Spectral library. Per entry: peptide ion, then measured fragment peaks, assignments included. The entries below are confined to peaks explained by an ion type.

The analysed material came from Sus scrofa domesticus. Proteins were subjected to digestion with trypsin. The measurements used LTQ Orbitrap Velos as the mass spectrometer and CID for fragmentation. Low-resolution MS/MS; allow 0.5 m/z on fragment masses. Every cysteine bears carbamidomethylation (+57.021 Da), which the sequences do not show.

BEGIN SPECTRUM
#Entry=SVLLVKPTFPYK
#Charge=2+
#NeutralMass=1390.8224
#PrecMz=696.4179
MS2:
282.3;9.2 b3-H2O
300.2;51.7 b3
310.3;7.7 y2
385.4;9.9 a4
395.4;22.1 b4-H2O
407.3;35.0 y3
408.2;13.2 y3 isotope
413.3;28.4 b4
414.3;10.4 b4 isotope
494.3;8.5 b5-H2O
512.2;17.4 b5
547.1;23.7 y9 2+
554.2;8.9 y4
603.6;91.8 y10 2+
734.4;14.2 y6-H2O
752.4;100.0 y6
863.5;8.4 y7-NH3
880.5;90.1 y7
979.6;61.5 y8
985.7;14.7 b9
1092.7;18.3 y9
END SPECTRUM
ID confidence: 99%